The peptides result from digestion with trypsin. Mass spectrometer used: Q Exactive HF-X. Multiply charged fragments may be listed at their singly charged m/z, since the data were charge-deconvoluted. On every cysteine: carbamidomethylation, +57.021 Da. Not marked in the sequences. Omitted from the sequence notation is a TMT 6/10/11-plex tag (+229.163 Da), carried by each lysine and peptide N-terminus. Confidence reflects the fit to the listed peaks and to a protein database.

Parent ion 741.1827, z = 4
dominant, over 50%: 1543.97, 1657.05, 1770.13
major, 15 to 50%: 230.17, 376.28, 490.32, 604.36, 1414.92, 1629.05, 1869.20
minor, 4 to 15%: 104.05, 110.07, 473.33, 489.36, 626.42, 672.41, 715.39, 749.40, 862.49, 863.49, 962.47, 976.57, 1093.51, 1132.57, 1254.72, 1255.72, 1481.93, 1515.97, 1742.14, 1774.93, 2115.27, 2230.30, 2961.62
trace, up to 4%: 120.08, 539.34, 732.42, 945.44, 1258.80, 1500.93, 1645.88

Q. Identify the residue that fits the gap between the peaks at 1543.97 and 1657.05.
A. Delta = 113.08; match: leucine or isoleucine (L/I) (residue mass 113.08).

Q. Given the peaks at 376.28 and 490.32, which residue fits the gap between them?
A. It works out to 114.04, which fits asparagine (N) (residue mass 114.04).

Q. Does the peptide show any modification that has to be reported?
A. No modification to report.

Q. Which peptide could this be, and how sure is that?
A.
* IKKLEDEILVMDDQNNK	0.99

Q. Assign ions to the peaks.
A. 104.05 immonium M; 230.17 tag ion; 376.28 y1; 490.32 y2; 604.36 y3; 715.39 y4-NH3; 732.42 y4; 945.44 y6-NH3; 962.47 y6; 1093.51 y7; 1414.92 b6; 1515.97 a7; 1543.97 b7; 1629.05 a8; 1657.05 b8; 1742.14 a9; 1770.13 b9; 1869.20 b10; 2115.27 b12; 2230.30 b13

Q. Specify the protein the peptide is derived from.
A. Myosin-11 (MYH11, P35749), residues 980 to 996.